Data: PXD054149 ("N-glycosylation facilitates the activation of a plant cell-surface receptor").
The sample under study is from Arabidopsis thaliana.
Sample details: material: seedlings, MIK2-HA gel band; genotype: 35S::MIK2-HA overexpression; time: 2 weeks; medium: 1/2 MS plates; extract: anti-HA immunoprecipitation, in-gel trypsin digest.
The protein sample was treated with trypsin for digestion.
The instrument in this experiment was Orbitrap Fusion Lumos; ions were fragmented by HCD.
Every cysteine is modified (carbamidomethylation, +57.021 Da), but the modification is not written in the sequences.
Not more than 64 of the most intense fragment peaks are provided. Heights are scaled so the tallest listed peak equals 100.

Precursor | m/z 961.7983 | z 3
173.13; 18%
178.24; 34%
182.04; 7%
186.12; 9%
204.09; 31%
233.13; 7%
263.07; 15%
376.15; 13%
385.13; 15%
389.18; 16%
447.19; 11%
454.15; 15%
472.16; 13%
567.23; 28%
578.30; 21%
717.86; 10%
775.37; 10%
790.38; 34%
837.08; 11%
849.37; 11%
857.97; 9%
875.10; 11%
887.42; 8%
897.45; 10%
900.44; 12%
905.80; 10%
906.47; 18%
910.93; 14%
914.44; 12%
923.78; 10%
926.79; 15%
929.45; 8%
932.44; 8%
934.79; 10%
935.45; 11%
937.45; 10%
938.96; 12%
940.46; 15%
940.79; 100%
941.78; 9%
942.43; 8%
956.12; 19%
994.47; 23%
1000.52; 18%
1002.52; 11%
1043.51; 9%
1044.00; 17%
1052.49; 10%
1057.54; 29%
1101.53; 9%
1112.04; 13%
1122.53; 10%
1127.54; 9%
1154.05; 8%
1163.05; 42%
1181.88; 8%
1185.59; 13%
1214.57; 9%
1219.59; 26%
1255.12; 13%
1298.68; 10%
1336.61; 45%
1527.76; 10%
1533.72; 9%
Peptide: DM(ox)LALTHVDVSHNNLQGPIPDNAAFR with a sodium ion in place of a proton (+21.982 Da) (unlocalised)
Probability correct: 0.40
Close rivals: nothing close
Observed mass: 2882.373 Da
Assigned peaks: 578.30 [y5+] | 790.38 [y7+ +PD] | 1000.52 [y9+ +PI] | 1057.54 [y10+ +G] | 1185.59 [y11+ +Q] | 1298.68 [y12+ +L] | 1043.51 [y19++] | 1112.04 [y20++ +H] | 263.07 [b2+ +DM(ox)] | 376.15 [b3+ +L] | 447.19 [b4+ +A] | 897.45 [b8+] | 942.43 [b17++] | 1154.05 [y21-NH3++] | 940.46 [prec-CH4SO+++] | 956.12 [prec-NH3+++] | 1044.00 [y19++ M+1]